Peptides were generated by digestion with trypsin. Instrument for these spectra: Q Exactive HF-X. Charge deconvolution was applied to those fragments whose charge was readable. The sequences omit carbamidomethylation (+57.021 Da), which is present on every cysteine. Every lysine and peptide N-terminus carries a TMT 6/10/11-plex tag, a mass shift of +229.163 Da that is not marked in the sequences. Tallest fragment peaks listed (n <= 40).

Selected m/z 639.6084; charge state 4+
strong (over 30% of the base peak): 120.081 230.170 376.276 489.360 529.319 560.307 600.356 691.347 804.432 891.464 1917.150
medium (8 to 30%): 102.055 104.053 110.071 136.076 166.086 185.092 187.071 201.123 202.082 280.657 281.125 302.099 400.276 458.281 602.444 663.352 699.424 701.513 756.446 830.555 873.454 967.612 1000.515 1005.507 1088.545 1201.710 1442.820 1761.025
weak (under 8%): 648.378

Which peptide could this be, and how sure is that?
VEAAVGEDLFQEAHEVILK
Estimated confidence: confident, 99%
Not ruled out: n/a

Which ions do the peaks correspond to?
102.055 immonium E; 110.071 immonium H; 120.081 immonium F; 230.170 tag ion; 302.099 int. GED; 376.276 y1; 458.281 b2; 489.360 y2; 529.319 b3; 600.356 b4; 602.444 y3; 648.378 y9^2+; 699.424 b5; 701.513 y4; 756.446 b6; 830.555 y5; 967.612 y6; 1000.515 b8; 1442.820 y10

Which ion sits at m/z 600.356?
m/z 600.356 corresponds to b4, i.e. the first 4 residues (VEAA), charge 1+.